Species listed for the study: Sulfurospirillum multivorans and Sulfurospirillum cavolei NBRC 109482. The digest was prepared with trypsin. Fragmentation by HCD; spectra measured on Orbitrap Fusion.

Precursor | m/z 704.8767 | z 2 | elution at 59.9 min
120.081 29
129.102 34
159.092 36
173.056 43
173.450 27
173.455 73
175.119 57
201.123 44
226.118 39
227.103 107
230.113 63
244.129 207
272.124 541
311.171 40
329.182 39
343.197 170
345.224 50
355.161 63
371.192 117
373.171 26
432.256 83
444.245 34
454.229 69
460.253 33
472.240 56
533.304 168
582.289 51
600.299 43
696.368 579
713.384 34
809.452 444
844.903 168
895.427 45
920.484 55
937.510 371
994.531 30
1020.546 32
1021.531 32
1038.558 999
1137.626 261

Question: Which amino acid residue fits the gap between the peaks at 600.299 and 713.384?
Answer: Here the gap is 113.085, a match for leucine or isoleucine (L/I) with its residue mass of 113.084.

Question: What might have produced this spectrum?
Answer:
- N[+0.9840]GVVTQIYTSGLR (99%)

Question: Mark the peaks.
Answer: y9 (1038.558), y6 (696.368), b3 (272.124), y7 (809.452), y8 (937.510), y10 (1137.626), a3 (244.129), a4 (343.197), y5 (533.304), b4 (371.192), y4 (432.256), b5-H2O (454.229), internal TQ (230.113), y1 (175.119), b5 (472.240), y8-NH3 (920.484), b6-H2O (582.289), y3 (345.224), internal VT (201.123), b6 (600.299), b2 (173.056), internal VTQ-H2O (311.171), internal VTQ (329.182), b7 (713.384), a5 (444.245), y8-H2O++ (460.253), y9-NH3 (1021.531), y9-H2O (1020.546)

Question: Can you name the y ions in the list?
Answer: y1, y3, y4, y5, y6, y7, y8, y9 and y10.